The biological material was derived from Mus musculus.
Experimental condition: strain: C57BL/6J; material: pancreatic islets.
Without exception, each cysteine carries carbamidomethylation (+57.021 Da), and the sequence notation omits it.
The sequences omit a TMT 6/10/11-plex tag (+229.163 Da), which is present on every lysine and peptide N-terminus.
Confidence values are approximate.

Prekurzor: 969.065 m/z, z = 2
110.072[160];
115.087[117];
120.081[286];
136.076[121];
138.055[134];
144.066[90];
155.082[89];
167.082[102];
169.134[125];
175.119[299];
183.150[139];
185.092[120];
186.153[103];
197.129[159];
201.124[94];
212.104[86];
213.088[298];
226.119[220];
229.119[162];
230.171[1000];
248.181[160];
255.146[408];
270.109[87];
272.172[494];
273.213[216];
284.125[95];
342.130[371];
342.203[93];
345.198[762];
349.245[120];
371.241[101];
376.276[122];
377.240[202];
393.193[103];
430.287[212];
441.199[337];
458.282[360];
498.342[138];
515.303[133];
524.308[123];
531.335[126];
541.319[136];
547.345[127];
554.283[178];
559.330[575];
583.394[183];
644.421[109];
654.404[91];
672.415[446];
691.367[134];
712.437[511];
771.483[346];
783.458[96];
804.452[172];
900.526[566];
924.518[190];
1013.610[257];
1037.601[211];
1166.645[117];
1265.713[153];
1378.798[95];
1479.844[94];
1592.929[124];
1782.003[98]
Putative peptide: N(deam)LTIVELPDEVIVPR
Probability correct: 99%
Mods: deamidation on N1; Monoisotopic mass: 1936.1084 Da; Species: Mus musculus; Observed mass: 1936.115 Da; Residues whose order the peaks leave open: P8-D9, V11-I12
Fragment assignments: tag ion 230.171; b1 345.198; b3 559.330; b6 900.526; y6 712.437; y2 272.172; b4 672.415; y2-NH3 255.146; PDE internal 342.130; b2 458.282; b5 771.483; PDEV internal 441.199; y1 175.119; PD internal 213.088; b7 1013.610; a2 430.287; y9 1037.601; y8 924.518; y5 583.394; PDEVI internal 554.283; VE internal 229.119; VP internal 197.129; y11 1265.713; b3-H2O 541.319; a3 531.335; VP-CO internal 169.134; y14 1592.929; PD-CO internal 185.092; y10 1166.645; a4 644.421; y3 371.241; y12 1378.798; VE-CO internal 201.124; y13 1479.844; IVE internal 342.203; b4-H2O 654.404